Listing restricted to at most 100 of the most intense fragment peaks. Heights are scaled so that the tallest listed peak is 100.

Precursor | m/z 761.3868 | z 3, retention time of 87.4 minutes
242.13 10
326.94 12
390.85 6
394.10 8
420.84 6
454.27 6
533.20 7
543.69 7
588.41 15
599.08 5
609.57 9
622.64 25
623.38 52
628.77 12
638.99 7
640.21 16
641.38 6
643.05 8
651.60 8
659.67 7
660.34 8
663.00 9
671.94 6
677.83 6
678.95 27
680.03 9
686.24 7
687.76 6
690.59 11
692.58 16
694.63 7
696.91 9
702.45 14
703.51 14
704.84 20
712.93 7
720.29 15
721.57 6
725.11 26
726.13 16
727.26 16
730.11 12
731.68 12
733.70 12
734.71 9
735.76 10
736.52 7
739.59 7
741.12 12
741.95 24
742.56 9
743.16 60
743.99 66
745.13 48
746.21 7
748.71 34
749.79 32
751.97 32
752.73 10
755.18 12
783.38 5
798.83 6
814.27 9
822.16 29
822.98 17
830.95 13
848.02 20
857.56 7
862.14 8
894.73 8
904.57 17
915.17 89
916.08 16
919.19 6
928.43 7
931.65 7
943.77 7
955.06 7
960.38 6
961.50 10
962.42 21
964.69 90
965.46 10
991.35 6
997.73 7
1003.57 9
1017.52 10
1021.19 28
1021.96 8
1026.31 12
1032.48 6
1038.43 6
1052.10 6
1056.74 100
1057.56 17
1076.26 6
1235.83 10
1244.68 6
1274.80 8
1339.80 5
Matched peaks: 242.13 [b3], 454.27 [b5], 533.20 [b10^2+], 588.41 [y6], 609.57 [y11^2+], 640.21 [b7], 704.84 [y19^3+], 748.71 [y13^2+], 822.16 [y14^2+], 848.02 [b15^2+], 857.56 [y15^2+], 915.17 [y16^2+], 964.69 [y17^2+], 1021.19 [y18^2+], 1026.31 [b19^2+], 1056.74 [y19^2+]
Peptide call: AVALVDAFDYTDHYLGSVLGR (high)
Chemical formula: C104H156N26O32
Mass error: +0.3 ppm
Matched intensity: 31%
Cleavages seen: 10 of 20
Observed mass: 2281.139 Da
Termini: one end was not made by the enzyme
Residues whose order the peaks leave open: A1-V2, D9-Y10, T11-L15, G16-L19, G20-R21

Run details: Protein cleavage by trypsin. Ions fragmented via CID. Expect fragment mass errors of up to 0.5 m/z.